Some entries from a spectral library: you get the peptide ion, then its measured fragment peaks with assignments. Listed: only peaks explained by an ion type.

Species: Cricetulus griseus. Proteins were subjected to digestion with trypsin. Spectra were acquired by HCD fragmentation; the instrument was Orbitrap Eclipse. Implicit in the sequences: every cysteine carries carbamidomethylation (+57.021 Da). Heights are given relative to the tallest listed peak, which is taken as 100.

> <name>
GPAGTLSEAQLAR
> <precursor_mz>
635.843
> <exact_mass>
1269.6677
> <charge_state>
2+
Ion m/z  relative abundance  Ion
127.09  28  a2
155.08  43  b2
175.12  28  y1
226.12  27  b3
283.14  12  b4
327.17  25  internal PAGT
366.18  20  b5-H2O
384.19  11  b5
479.26  22  b6-H2O
558.34  25  y5
607.33  13  y12++
626.84  37  p-H2O++
687.38  26  y6
774.41  100  y7
887.50  73  y8
988.54  33  y9
1027.56  12  y10-H2O
1045.57  66  y10
1116.60  45  y11
How sure: firm

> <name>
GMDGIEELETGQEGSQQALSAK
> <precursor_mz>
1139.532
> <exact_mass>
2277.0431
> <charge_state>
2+
Ion m/z  relative abundance  Ion
189.07  11  b2
218.15  14  y2
259.09  17  internal EE
286.14  13  internal DGI
304.10  16  b3
305.18  80  y3
354.17  9  internal IEE-H2O
361.12  22  b4
372.18  14  internal IEE
418.27  30  y4
446.21  43  a5
474.20  19  b5
489.30  41  y5
585.24  10  b6-H2O
617.36  27  y6
704.29  12  a7
714.28  12  b7-H2O
732.29  20  b7
745.42  19  y7
817.38  14  a8
827.36  9  b8-H2O
832.45  15  y8
845.37  16  b8
889.47  72  y9
974.42  9  b9
1018.52  50  y10
1131.02  11  p-NH3++
1146.58  15  y11
1203.60  82  y12
1287.62  13  y13-NH3
1304.64  100  y13
1415.68  12  y14-H2O
1433.69  80  y14
1546.77  40  y15
1675.81  25  y16
1804.85  24  y17
How sure: firm

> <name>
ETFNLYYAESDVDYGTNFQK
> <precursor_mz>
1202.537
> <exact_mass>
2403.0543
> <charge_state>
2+
Ion m/z  relative abundance  Ion
200.14  14  internal NL-CO
213.09  19  b2-H2O
228.13  17  internal NL
258.15  14  y2-NH3
262.12  62  internal FN
275.17  14  y2
360.16  26  b3-H2O
363.17  27  internal TFN
375.20  27  internal FNL
378.17  9  b3
391.20  20  internal NLY
422.24  20  y3
474.20  50  b4-H2O
476.25  15  internal TFNL
492.21  29  b4
536.28  42  y4
577.30  15  a5
587.28  84  b5-H2O
605.29  55  b5
637.33  26  y5
677.33  11  y6-NH3
694.35  100  y6
750.35  15  b6-H2O
768.36  17  b6
840.39  15  y7-NH3
857.42  97  y7
913.41  10  b7-H2O
972.44  66  y8
1071.51  49  y9
1186.54  25  y10
1273.57  56  y11
1384.61  21  y12-H2O
1402.61  64  y12
1456.63  14  y13-NH3
1473.65  90  y13
1618.70  14  y14-H2O
1636.71  89  y14
1782.76  10  y15-NH3
1799.78  55  y15
How sure: firm